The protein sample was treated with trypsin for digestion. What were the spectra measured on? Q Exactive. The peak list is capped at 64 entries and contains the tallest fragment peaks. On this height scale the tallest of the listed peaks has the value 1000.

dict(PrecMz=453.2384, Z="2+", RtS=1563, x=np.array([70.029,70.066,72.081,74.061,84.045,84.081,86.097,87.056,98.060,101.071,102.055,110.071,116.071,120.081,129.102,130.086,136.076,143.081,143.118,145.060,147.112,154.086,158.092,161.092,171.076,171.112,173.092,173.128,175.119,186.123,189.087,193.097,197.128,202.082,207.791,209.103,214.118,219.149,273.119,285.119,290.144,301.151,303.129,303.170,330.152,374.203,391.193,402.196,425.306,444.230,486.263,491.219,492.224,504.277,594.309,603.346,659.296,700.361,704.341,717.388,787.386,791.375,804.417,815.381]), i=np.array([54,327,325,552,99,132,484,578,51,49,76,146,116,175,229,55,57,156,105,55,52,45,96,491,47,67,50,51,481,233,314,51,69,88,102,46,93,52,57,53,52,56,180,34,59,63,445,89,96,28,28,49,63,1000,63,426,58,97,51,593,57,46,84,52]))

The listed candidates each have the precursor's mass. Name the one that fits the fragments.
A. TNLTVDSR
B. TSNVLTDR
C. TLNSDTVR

Final answer: B, TSNVLTDR. Per candidate, the matched b and y ions number 2 for A, 10 for B and 2 for C.

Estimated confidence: 99%
Assigned peaks: y4 at 504.277, y6 at 717.388, imm N at 87.056, a1 at 74.061, a2 at 161.092, imm L/I at 86.097, y1 at 175.119, y3 at 391.193, y5 at 603.346, imm V at 72.081, b2 at 189.087, int NV-CO at 186.123, b3 at 303.129, y6-NH3 at 700.361, y1-NH3 at 158.092, int NV at 214.118, b4 at 402.196, int SN at 202.082, y7 at 804.417, a4 at 374.203, y2-NH3 at 273.119, y7-NH3 at 787.386, int SNV at 301.151, b3-H2O at 285.119, y2 at 290.144, b2-H2O at 171.076, y4-H2O at 486.263, precursor-H2O++ at 444.230